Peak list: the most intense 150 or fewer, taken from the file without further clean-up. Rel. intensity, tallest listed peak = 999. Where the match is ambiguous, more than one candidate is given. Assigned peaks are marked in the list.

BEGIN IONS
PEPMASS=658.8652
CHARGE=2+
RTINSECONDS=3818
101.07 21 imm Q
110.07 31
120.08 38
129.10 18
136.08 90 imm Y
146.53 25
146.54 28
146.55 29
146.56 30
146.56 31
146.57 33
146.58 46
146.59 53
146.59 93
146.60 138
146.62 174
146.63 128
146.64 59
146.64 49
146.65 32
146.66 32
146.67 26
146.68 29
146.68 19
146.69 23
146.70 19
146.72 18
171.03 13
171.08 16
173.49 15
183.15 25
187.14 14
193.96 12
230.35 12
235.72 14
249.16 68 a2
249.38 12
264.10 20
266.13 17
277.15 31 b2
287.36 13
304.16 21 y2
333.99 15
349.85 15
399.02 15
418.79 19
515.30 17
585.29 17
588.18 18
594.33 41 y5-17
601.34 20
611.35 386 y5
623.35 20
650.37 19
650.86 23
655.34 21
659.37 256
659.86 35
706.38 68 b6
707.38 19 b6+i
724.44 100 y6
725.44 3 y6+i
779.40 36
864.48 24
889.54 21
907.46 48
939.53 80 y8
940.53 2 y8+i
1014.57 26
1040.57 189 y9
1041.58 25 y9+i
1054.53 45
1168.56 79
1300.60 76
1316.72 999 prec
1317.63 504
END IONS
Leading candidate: YLTSQLPPLRE
How sure: 0.98
Mods: none
Formula: C60H97N15O18
Monoisotopic mass: 1315.7136 Da
Precursor error: +1.7 ppm
Explained intensity: 44%
Cleavages seen: 5 of 10
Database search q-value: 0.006
Protein: Endoplasmic reticulum membrane sensor NFE2L1 (NFE2L1, Q14494)
Organism: Homo sapiens
Observed mass: 1315.716 Da
Stretches of unproven order: Y1-L2, S4-Q5, P7-L9, R10-E11

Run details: The sample was sourced from Homo sapiens. Experimental condition: run type: fraction series; strain: SK-N-MC expressing HLA-A*02:01; material: cells; health: Ewing sarcoma; treatment: untreated; extract: HLA class I peptides (bb7.2 immunoprecipitation); fraction: 1. A protease was not used on the sample before the peptides were measured. Spectra from Orbitrap Fusion.